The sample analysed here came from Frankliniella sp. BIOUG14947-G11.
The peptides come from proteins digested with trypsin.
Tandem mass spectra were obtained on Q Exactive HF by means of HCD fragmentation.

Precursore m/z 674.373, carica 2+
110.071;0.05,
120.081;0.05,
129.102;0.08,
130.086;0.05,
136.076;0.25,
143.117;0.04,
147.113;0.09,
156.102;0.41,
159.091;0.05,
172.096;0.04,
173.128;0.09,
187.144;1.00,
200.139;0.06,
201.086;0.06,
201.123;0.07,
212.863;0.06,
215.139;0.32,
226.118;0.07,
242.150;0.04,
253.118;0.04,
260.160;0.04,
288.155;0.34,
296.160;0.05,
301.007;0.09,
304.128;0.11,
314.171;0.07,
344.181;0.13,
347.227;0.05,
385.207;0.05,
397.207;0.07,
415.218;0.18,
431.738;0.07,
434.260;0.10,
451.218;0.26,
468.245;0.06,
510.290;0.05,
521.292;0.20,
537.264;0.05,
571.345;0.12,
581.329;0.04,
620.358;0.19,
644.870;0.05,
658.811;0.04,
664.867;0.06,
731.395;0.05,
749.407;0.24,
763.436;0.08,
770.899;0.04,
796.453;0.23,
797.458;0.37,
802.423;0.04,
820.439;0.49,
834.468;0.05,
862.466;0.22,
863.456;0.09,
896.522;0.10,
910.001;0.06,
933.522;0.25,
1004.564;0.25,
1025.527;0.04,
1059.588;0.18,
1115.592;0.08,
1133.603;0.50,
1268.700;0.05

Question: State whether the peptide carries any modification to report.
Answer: Yes, list lactylation on K11.

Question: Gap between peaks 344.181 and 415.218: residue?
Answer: Gap 71.037: alanine (A), residue mass 71.037.

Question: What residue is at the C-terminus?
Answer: K (lysine).

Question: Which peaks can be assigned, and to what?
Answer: 129.102 = y1-H2O; 130.086 = y1-NH3; 147.113 = y1; 187.144 = a2; 201.086 = int EA; 215.139 = b2; 260.160 = int SK(lac)-CO; 288.155 = int SK(lac); 296.160 = int IEA-H2O; 314.171 = int IEA; 344.181 = b3; 347.227 = y2; 385.207 = int EALA; 397.207 = b4-H2O; 415.218 = b4; 434.260 = y3; 510.290 = b5-H2O; 521.292 = y4; 581.329 = b6-H2O; 620.358 = y5; 731.395 = y6-H2O; 749.407 = y6; 802.423 = y7-H2O; 820.439 = y7; 933.522 = y8; 1004.564 = y9; 1115.592 = y10-H2O; 1133.603 = y10

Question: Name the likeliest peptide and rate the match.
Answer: TIEALAEVSSK(lac)K (prob. 90%)

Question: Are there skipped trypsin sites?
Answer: Missed sites: 0.

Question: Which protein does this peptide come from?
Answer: Apolipophorins (LOC113210405, A0A9C6UD72, Frankliniella occidentalis), residues 2188 to 2199.

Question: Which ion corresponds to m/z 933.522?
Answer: m/z: 933.522 | Ion: y8 | Description: the last 8 residues (LAEVSSKK), charge 1+

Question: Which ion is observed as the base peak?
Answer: m/z 187.144, ion a2, the first 2 residues (TI), charge 1+, minus CO.